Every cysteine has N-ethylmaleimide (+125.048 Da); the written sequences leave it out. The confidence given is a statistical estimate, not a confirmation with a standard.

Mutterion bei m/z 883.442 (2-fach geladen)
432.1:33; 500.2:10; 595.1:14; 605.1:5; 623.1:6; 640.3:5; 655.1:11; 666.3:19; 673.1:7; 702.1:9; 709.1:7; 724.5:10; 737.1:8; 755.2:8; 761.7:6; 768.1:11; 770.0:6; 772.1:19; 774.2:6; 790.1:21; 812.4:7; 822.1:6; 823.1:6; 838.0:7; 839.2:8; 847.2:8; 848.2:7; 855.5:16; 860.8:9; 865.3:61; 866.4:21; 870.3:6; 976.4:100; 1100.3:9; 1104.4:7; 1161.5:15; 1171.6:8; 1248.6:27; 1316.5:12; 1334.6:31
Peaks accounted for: 432.1 y4; 595.1 y5; 666.3 y6; 822.1 y8; 976.4 y10; 1104.4 y11; 1161.5 y12; 1248.6 y13; 774.2 y16++; 605.1 b6; 790.1 b8; 1100.3 b12; 1171.6 b13; 1334.6 b14; 500.2 b5-H2O; 870.3 b9-NH3; 1316.5 b14-H2O
Rank 1: SMVSISGQPGGVAYPTSK, probability 0.99
Molecular formula: C76H124N20O26S
Calculated monoisotopic mass: 1764.8716 Da
Share of listed intensity explained: 56%
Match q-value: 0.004
Observed mass: 1764.869 Da
Termini: one end was not made by the enzyme

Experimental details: Digested with trypsin. Instrument used: Orbitrap Fusion Lumos. Fragmentation used: CID. Fragments were measured at unit resolution, so match them within 0.5 m/z.